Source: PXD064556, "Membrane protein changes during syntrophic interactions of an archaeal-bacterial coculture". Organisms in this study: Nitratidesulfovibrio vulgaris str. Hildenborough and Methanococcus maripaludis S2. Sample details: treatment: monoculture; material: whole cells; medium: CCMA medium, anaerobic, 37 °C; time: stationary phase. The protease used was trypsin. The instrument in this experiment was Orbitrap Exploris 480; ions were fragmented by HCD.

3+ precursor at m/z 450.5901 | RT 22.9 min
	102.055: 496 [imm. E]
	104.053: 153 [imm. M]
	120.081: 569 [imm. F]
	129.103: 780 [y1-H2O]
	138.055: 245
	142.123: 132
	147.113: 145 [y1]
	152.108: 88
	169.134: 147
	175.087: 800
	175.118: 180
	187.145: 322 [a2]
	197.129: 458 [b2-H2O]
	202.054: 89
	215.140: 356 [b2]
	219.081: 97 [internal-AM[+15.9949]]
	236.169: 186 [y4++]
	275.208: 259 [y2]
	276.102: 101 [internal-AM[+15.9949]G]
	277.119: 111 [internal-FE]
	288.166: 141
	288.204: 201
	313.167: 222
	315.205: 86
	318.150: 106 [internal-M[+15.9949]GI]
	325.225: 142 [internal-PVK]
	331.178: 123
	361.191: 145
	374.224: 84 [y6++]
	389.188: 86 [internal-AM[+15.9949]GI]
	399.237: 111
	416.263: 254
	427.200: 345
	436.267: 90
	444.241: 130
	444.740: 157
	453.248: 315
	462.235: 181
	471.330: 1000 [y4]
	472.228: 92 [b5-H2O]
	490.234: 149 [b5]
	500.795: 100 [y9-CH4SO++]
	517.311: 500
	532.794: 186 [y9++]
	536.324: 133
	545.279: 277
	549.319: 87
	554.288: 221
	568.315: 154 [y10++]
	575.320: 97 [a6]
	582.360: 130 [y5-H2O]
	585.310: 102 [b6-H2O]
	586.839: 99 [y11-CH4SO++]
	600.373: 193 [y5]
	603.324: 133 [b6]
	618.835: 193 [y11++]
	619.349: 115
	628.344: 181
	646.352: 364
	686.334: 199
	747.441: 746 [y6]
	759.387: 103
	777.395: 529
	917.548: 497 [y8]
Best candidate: LTAM[+15.9949]GIFEPVKK, probability 0.99
Chemical formula: C62H104N14O17S; Calculated monoisotopic mass: 1348.7425 Da; Cleavages seen: 10 of 11; Source protein: Translation initiation factor 5A (eif5a, Q6LYN8); Species: Methanococcus maripaludis; Observed mass: 1348.748 Da